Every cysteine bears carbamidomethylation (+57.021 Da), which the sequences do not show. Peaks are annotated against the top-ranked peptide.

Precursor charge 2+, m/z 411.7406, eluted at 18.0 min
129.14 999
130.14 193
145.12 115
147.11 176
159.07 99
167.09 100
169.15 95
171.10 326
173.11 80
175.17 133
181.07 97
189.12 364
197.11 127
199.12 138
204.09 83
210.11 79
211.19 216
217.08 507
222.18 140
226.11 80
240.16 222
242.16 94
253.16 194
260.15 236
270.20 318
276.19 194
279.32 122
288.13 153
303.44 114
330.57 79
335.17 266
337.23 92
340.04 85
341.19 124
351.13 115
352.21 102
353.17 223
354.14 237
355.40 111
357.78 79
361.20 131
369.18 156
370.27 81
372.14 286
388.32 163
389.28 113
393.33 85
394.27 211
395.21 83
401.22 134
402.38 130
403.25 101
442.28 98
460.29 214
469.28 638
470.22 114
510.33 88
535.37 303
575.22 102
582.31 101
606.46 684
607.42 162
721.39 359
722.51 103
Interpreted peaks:
y1-H2O 129.14
y1 147.11
a2 189.12
b2-H2O 199.12
b2 217.08
y2-H2O 242.16
y2 or a3 260.15
b3-H2O 270.20
b3 288.13
y6^2 361.20
y3 388.32
y4 535.37
y5 606.46
y5 isotope 607.42
y6 721.39
y6 isotope 722.51
Best hit: TDAFKLK (0.99)
Modifications: none; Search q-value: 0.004; Precursor neutral mass: 821.467 Da; Peptide ends: one end was not made by the enzyme; Order not shown by the fragments: K5-L6

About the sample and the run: The sample analysed here came from Sus scrofa domesticus. The sample: strain: Duroc; material: seminal plasma extracellular vesicles; method: nano-LC C18, Orbitrap Fusion Lumos, positive mode, data-dependent acquisition. Proteins were subjected to digestion with trypsin. Fragmentation: HCD. Expect fragment mass errors of up to 0.5 m/z.